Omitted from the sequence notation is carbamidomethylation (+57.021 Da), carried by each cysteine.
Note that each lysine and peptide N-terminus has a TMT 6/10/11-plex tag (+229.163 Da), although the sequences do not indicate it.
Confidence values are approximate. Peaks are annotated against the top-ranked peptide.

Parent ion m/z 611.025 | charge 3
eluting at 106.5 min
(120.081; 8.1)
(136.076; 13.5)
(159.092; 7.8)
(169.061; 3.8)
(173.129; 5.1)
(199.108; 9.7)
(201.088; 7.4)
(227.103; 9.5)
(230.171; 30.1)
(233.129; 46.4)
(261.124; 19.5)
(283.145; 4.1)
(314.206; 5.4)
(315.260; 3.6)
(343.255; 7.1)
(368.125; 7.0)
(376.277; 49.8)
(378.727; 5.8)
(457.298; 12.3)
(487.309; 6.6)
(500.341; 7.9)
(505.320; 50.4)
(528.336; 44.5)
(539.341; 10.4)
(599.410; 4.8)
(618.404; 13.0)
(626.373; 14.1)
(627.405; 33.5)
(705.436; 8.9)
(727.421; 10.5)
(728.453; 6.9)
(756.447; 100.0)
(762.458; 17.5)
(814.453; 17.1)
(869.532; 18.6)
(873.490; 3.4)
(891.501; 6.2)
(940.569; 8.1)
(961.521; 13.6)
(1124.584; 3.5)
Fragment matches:
- y1 +K, 376.277
- y2 +E, 505.320
- y3 +L, 618.404
- y4 +S, 705.436
- y5 +G, 762.458
- y6 +E, 891.501
- b1 +I, 343.255
- b2 +N, 457.298
- b3 +A, 528.336
- b4 +V, 627.405
- b5 +E, 756.447
- b6 +L, 869.532
- b7 +A, 940.569
- y2-H2O, 487.309
- y6-H2O, 873.490
- a1, 315.260
- a3, 500.341
- a4, 599.410
- a5, 728.453
- AE internal, 201.088
- cleaved tag, 230.171
Suggested sequence: INAVELAEGSLEK (almost certain, 99%)
Modified residues: only the fixed ones | Theoretical neutral mass: 1830.0504 Da | Matched intensity: 67% | Bonds covered: 12 of 12 | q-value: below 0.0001 | Protein: T-complex protein 11-like protein 1 (Tcp11l1, Q8BTG3) | Protein positions: 90-102 | Protein's organism: Mus musculus | Residues the ladder does not order: none

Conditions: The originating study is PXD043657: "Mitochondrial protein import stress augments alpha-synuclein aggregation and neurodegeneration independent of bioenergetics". Species sampled: Mus musculus. Recorded for this sample: material: spinal cord, Triton X-100 insoluble fraction; extract: 0.5% Triton X-100 insoluble fraction. Proteins were subjected to digestion with trypsin. The instrument was Orbitrap Fusion Lumos.